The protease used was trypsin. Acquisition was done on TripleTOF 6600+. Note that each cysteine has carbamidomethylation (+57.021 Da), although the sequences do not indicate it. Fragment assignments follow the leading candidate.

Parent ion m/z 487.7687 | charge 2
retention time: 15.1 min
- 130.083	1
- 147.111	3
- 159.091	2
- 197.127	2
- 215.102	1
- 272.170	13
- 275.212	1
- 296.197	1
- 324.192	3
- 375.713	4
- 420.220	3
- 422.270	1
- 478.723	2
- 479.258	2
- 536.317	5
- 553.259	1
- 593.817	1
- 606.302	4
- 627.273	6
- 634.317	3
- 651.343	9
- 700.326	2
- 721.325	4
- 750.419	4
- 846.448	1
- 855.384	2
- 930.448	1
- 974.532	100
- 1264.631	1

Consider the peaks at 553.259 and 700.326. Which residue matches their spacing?
gap=147.067; residue=phenylalanine (F); residue mass=147.068

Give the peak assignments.
147.111 y1 +K, 275.212 y2 +K, 422.270 y3 +F, 536.317 y4 +N, 651.343 y5 +D, 750.419 y6 +V, 375.713 y6++, 324.192 b3 +(-17.03)-QIV, 553.259 b5 +DN, 700.326 b6 +F, 634.317 y5-NH3, 197.127 a2, 296.197 a3, 479.258 prec-NH3++, 974.532 prec

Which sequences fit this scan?
(-17.03)-QIVDNFKK
Certainty: almost certain, 99%

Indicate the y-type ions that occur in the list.
y1, y2, y3, y4, y5 and y6.

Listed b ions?
b3, b5 and b6.

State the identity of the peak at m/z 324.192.
At m/z 324.192 the ion is b3, which denotes the first 3 residues (QIV), charge 1+.

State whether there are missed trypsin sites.
Missed cleavages: 1; C-terminal to K7.